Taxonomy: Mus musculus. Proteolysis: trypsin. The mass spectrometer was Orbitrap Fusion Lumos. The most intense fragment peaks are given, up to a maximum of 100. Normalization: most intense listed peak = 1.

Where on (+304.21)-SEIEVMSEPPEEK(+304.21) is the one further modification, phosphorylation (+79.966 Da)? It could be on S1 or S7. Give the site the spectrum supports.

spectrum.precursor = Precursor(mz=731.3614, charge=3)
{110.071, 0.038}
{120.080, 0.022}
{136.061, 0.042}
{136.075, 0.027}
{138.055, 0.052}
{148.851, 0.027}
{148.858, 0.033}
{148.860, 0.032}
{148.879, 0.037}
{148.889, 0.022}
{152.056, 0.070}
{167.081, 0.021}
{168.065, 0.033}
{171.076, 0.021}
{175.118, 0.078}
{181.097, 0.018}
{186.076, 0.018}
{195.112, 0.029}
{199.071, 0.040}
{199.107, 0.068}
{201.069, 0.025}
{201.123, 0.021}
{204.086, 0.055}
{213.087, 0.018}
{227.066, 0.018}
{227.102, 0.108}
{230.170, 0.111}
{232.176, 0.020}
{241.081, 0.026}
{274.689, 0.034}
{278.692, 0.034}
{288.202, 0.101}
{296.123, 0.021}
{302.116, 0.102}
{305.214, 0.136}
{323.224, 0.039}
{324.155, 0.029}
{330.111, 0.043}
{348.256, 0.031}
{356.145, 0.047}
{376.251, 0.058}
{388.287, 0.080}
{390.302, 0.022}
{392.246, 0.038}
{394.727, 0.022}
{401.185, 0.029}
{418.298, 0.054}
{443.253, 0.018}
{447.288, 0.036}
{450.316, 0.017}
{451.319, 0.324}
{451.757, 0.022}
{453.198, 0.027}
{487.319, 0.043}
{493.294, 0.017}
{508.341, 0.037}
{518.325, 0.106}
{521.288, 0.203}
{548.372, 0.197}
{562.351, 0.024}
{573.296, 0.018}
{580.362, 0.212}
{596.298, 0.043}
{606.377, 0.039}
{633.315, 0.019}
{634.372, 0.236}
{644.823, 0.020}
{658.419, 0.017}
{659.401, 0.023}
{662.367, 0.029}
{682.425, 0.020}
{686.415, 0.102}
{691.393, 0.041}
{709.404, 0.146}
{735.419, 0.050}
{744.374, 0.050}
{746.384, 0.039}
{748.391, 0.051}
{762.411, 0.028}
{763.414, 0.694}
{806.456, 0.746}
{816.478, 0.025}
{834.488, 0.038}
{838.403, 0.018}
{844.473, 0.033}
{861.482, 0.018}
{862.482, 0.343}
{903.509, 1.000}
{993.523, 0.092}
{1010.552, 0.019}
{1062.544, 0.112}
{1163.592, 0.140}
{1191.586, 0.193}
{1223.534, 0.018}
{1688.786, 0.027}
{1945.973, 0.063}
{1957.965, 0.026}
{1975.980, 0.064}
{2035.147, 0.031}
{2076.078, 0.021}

A fit to b3 at 634.372, b4 at 763.414 and b5 at 862.482 is obtained with S7 and not with S1. (+304.21)-SEIEVMS(+79.97)EPPEEK(+304.21), with S7 as the site.

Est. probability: 99%
Ion assignments:
* 451.319 = y1
* 580.362 = y2
* 709.404 = y3
* 806.456 = y4
* 903.509 = y5
* 392.246 = b1
* 521.288 = b2
* 634.372 = b3
* 763.414 = b4
* 862.482 = b5
* 993.523 = b6
* 562.351 = y2-H2O
* 691.393 = y3-H2O
* 394.727 = y4-H2O^2+
* 443.253 = y5-H2O^2+
* 844.473 = b5-H2O
* 1062.544 = b7-H3PO4
* 1191.586 = b8-H3PO4
* 493.294 = a2
* 606.377 = a3
* 735.419 = a4
* 834.488 = a5
* 195.112 = int. PP
* 199.107 = int. EP-CO
* 227.102 = int. EP
* 324.155 = int. EPP
* 356.145 = int. PEE
* 453.198 = int. EPPE
* 305.214 = intact tag